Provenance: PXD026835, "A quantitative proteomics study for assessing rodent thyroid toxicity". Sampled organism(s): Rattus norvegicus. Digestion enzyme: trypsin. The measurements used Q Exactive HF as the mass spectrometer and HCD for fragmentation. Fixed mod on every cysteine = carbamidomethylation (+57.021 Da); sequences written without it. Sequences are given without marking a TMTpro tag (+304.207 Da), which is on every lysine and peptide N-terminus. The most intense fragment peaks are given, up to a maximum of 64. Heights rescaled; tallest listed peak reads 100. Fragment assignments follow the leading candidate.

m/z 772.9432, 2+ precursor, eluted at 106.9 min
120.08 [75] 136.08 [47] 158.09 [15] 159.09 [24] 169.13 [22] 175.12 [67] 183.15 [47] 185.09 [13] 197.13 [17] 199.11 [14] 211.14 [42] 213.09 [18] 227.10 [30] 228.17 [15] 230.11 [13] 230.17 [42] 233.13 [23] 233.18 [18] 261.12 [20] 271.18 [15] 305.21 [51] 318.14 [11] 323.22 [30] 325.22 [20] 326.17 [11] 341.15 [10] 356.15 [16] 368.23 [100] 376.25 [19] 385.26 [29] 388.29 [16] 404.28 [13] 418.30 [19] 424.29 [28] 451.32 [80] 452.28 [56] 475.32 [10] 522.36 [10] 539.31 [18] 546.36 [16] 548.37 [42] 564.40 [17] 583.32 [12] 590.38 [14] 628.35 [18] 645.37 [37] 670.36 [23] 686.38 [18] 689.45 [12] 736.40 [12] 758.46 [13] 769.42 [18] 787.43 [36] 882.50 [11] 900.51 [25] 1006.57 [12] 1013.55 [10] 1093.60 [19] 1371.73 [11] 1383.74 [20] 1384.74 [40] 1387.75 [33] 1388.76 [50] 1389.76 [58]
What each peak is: {"175.12": "y1", "385.26": "y3", "645.37": "y5", "758.46": "y6", "1006.57": "y8", "1093.60": "y9", "452.28": "b1", "539.31": "b2", "686.38": "b3", "787.43": "b4", "900.51": "b5", "158.09": "y1-NH3", "271.18": "y2-NH3", "368.23": "y3-NH3", "628.35": "y5-NH3", "769.42": "b4-H2O", "882.50": "b5-H2O", "424.29": "a1", "120.08": "immonium F", "136.08": "immonium Y", "305.21": "cleaved tag"}
Rank 1: FSFTLPYPLR, probability 0.99
Error: -0.3 ppm
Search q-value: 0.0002
Taxon: Rattus norvegicus